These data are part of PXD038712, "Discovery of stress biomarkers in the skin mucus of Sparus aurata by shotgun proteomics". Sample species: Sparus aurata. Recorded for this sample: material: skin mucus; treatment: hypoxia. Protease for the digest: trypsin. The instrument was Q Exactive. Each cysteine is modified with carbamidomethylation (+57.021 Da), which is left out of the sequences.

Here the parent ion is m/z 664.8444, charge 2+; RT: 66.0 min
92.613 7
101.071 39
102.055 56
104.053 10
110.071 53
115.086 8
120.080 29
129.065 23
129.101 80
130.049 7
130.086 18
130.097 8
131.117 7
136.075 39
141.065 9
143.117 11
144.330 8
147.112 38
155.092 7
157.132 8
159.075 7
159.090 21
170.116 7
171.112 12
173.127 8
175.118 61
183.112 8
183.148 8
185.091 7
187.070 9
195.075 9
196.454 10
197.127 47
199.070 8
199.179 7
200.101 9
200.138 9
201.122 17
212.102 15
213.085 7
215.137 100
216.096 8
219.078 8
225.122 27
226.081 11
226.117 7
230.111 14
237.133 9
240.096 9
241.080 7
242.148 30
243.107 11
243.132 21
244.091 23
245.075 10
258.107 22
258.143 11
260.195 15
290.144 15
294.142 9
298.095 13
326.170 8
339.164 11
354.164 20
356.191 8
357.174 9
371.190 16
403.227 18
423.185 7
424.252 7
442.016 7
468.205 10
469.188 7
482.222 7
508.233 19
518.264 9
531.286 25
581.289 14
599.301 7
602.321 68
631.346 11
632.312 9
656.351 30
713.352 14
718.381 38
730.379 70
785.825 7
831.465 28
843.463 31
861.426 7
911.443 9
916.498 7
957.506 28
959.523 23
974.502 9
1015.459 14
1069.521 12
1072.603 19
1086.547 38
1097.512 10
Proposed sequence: EIENLQAQLDR - very high, 99%
Matched intensity: 39%; Backbone bonds with an ion: 9 of 10; From protein: RILP-like protein 2 (rilp, A0A671XL02); Residues: 241-251; Organism: Sparus aurata; Observed mass: 1327.674 Da; Residues the ladder does not order: E1-I2
Explained peaks:
y_1	175.118
y_2	290.144
y_3	403.227
y_4	531.286
y_5	602.321
y_6	730.379
y_7	843.463
y_8	957.506
y_9	1086.547
b_2	243.132
b_5	599.301
y_6-NH3	713.352
y_9-NH3	1069.521
b_2-H2O	225.122
b_3-H2O	354.164
b_4-H2O	468.205
b_4-NH3	469.188
b_5-H2O	581.289
a_1	102.055
a_2	215.137
IEN-H2O internal	339.164
NLQ internal	356.191
IEN internal	357.174
Imm-Q	101.071